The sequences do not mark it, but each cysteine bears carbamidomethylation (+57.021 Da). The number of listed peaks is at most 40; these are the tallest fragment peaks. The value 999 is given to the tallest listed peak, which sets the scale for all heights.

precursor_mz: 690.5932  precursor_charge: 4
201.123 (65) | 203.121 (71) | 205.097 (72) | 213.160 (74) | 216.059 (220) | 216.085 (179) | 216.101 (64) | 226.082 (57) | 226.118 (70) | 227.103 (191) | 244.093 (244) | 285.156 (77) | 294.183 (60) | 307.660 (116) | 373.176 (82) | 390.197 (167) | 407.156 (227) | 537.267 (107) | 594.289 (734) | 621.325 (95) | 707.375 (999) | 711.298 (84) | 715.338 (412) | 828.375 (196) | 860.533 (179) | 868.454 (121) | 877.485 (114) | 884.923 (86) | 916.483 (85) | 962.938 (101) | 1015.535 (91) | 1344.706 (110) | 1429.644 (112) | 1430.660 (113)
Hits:
1. KNDTFISLHEEDPELNGILGFNEK (prob. 90%)
Formula: C122H187N31O42
Calculated monoisotopic mass: 2758.3450 Da
Error: -0.5 ppm
Explained intensity: 66%
Bond coverage: 8 of 23
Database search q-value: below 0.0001
Protein: Dihydroorotase (pyrC, A0AAX1K3H1)
Organism: Streptococcus mutans
Precursor neutral mass: 2758.344 Da
Order not shown by the fragments: K1-D12, P13-E14, G17-I18, N22-K24
Peak identities:
- IS internal, 201.123
- GF internal, 205.097
- NE-H2O internal, 226.082
- b2-NH3, 226.118
- PE internal, 227.103
- NE internal, 244.093
- LNG internal, 285.156
- y3-NH3, 373.176
- y3, 390.197
- y4, 537.267
- y5, 594.289
- y6, 707.375
- b12++, 715.338
- b14++, 828.375
- y8, 877.485
- b15++, 884.923
- b12, 1429.644

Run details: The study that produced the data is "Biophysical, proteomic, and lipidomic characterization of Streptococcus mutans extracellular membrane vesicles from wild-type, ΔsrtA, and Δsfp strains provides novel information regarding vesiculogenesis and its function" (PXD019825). The sample analysed here came from Streptococcus mutans serotype C. Sample conditions: material: cytoplasmic membrane; medium: Terleckyj defined medium; genotype: srtA deletion. Protease: trypsin. Run on Q Exactive HF.